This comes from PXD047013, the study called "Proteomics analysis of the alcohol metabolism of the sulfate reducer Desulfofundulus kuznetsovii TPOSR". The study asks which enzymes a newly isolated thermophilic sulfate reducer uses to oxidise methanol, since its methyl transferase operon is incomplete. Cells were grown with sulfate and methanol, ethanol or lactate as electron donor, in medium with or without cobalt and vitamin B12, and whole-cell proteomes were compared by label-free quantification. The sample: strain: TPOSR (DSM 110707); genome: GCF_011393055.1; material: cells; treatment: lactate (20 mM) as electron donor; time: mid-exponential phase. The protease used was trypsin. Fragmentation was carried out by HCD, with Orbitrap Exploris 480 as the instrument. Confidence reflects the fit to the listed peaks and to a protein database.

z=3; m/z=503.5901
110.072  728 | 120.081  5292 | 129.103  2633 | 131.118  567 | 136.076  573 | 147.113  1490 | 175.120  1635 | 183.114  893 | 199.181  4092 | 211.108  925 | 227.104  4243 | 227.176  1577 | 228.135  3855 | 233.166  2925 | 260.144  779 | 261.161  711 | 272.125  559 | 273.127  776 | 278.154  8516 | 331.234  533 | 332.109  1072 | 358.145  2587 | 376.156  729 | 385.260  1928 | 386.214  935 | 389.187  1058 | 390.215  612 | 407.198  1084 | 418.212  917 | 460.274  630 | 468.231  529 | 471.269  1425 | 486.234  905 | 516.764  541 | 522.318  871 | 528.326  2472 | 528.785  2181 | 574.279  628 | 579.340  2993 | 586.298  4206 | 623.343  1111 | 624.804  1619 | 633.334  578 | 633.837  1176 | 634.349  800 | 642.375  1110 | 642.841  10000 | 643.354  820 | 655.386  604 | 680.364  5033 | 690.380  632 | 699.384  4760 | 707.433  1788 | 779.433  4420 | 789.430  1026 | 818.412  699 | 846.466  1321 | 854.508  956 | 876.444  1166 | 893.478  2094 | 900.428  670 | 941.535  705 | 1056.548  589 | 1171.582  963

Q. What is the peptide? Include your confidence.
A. FLTDDAGFNPAGKR
Est. probability: 0.99
Also possible: nothing close

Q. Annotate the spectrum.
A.
* 120.081 = imm. F
* 233.166 = a2
* 528.326 = y5
* 175.120 = y1
* 624.804 = y12^2+
* 846.466 = y8
* 642.375 = y6
* 789.430 = y7
* 261.161 = b2
* 574.279 = y11^2+
* 516.764 = y10^2+
Probably mixed in: ILLDDSFKGHPLR (3+), giving b2 227.176, y3 385.260, y4 522.318, y5 579.340, y6 707.433, y7 854.508, y8 941.535, y10 1171.582